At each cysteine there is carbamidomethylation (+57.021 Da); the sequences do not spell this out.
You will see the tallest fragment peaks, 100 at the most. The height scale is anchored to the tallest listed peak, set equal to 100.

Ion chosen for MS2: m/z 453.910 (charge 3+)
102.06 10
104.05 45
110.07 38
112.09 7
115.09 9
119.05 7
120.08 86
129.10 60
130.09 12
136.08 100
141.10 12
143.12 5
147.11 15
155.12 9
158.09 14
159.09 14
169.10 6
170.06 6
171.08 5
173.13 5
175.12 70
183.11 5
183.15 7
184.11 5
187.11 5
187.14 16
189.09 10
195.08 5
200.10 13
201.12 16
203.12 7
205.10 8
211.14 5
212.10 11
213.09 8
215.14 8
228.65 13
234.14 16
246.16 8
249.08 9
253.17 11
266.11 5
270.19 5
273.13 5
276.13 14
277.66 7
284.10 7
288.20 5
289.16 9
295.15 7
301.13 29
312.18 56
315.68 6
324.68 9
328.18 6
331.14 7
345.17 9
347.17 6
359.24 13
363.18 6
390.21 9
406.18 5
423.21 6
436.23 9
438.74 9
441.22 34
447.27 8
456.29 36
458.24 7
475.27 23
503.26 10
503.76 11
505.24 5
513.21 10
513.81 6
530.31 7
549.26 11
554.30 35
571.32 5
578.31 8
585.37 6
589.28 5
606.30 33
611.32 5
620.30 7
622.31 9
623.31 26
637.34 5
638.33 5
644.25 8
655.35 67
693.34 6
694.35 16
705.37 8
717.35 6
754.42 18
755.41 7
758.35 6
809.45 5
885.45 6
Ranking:
1. KFGAAMVTLEHR (high, 99%)
Calculated mass: 1358.7129 Da
Matched intensity: 50%
Cleavages seen: 7 of 11
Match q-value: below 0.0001
Precursor neutral mass: 1358.708 Da
Fragment annotation:
ion	m/z
immonium E	102.06
immonium M	104.05
immonium H	110.07
immonium R-NH3	112.09
immonium F	120.08
y1-NH3	158.09
int. VT-CO	173.13
y1	175.12
int. VT-H2O	183.11
int. TL-CO	187.14
int. GAA	200.10
int. VT	201.12
int. FG	205.10
int. TL	215.14
int. FGA	276.13
y4^2	277.66
y2-NH3	295.15
y2	312.18
y5^2	328.18
int. GAAM	331.14
int. FGAA	347.17
y3-H2O	423.21
y3	441.22
a5	447.27
b5-NH3	458.24
b5	475.27
y4	554.30
a6	578.31
b6-NH3	589.28
b6	606.30
y5-H2O	637.34
y5-NH3	638.33
y5	655.35
b7	705.37
y6	754.42
y7	885.45

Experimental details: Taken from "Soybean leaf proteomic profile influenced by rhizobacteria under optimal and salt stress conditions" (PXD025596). The sample was obtained from Glycine max. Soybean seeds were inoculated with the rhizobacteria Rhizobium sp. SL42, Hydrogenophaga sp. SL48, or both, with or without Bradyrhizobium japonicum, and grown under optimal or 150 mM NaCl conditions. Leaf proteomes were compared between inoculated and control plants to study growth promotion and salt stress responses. Leaf protein extracted with a plant total protein kit after methanol/acetone washes, tryptic digestion, shotgun LC-MS/MS on Orbitrap, Mascot search against soybean RefSeq. Conditions of this sample: material: leaf; setting: growth chamber, vermiculite; time: 28 days after planting. Digestion of the proteins employed trypsin. Analysis was carried out on Q Exactive HF.